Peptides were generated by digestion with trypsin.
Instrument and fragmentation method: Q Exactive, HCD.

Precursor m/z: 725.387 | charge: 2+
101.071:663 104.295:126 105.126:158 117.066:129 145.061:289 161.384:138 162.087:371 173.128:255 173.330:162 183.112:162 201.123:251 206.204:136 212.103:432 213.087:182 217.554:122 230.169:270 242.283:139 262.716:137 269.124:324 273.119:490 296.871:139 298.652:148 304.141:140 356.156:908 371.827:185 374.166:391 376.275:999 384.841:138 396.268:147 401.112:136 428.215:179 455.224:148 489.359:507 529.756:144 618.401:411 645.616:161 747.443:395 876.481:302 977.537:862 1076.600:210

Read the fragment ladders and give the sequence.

In neutral form, the 2+ precursor at m/z 725.387 has a mass of 1448.759 Da.

The y series is read from the C-terminus and starts from water plus a proton (19.018):
y1 376.275: +357.257 = K(+229.16)
y2 489.359: +113.084 = L/I
y3 618.401: +129.042 = E
y4 747.443: +129.042 = E
y5 876.481: +129.038 = E
y6 977.537: +101.056 = T
y7 1076.600: +99.063 = V
Delta (MH+ - last y): 373.17 = an open gap

b series (read from the N-terminus; start 1.007, a proton):
b2 145.061: +144.054 = a mass that would fit G + S
b3 273.119: +128.058 = Q
b4 374.166: +101.047 = T

Sequence with mass gaps: {144.054}QTVTEEELK(tmt). L stands for leucine or isoleucine, which have the same mass.

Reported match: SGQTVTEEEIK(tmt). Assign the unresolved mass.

SG accounts for the 144.054 gap (calc. 144.053).
Whole peptide: calculated 1448.756 Da, measured 1448.759.

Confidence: very strong
Peak labels: {"101.07": "imm. Q", "117.07": "a2+", "145.06": "b2+", "173.13": "int. TV-CO", "183.11": "int. TV-H2O", "201.12": "int. TV", "230.17": "tag ion", "273.12": "b3+", "356.16": "b4-H2O+", "374.17": "b4+", "376.28": "y1+", "455.22": "b5-H2O+", "489.36": "y2+", "618.40": "y3+", "747.44": "y4+", "876.48": "y5+", "977.54": "y6+", "1076.60": "y7+"}